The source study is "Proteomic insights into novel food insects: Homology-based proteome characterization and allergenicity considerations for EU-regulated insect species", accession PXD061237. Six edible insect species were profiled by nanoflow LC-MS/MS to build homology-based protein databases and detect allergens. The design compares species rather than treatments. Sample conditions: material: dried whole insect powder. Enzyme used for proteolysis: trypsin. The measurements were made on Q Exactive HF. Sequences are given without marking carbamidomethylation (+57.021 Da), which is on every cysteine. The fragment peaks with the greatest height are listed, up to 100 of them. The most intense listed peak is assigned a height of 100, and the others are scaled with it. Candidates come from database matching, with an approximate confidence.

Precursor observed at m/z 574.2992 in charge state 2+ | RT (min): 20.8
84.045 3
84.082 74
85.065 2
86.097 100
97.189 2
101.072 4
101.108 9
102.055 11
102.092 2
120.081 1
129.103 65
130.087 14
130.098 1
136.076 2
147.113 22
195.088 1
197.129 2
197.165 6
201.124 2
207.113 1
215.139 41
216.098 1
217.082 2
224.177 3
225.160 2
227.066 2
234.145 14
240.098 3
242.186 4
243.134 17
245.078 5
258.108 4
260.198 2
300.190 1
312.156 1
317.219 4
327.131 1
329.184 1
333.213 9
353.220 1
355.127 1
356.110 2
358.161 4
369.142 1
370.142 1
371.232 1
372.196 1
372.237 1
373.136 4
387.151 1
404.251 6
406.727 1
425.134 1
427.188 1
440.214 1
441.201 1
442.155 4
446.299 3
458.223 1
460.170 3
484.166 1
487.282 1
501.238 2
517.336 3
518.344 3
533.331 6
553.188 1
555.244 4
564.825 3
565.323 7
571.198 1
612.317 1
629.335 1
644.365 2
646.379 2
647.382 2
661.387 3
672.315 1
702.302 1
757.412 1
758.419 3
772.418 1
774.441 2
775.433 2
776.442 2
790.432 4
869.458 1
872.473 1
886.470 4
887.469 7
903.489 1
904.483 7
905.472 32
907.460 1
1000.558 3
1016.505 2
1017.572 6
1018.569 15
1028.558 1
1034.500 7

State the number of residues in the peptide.
10 residues in total.

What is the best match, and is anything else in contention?
LEDEQSLVSK [99%]

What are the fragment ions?
84.045 Imm-E-H2O | 84.082 Imm-K-NH3 | 86.097 Imm-L/I | 101.072 Imm-Q | 101.108 Imm-K | 102.055 Imm-E | 129.103 y1-H2O+ | 130.087 y1-NH3+ | 147.113 y1+ | 201.124 internal-SL | 215.139 a2+ | 216.098 internal-QS | 217.082 internal-ED-CO | 227.066 internal-ED-H2O | 234.145 y2+ | 240.098 internal-EQ-H2O | 243.134 b2+ | 245.078 internal-ED | 258.108 internal-EQ | 300.190 internal-SLV | 329.184 internal-QSL | 333.213 y3+ | 355.127 internal-DEQ-H2O | 358.161 b3+ | 373.136 internal-DEQ | 446.299 y4+ | 458.223 internal-EQSL | 460.170 internal-DEQS | 533.331 y5+ | 644.365 y6-NH3+ | 661.387 y6+ | 702.302 b6+ | 772.418 y7-H2O+ | 790.432 y7+ | 1034.500 y9+
Probable co-eluting peptide: KLEQEISGLK [z=2] - 242.186 b2+ | 260.198 y2+ | 317.219 y3+ | 371.232 b3+ | 404.251 y4+ | 517.336 y5+ | 646.379 y6+ | 774.441 y7+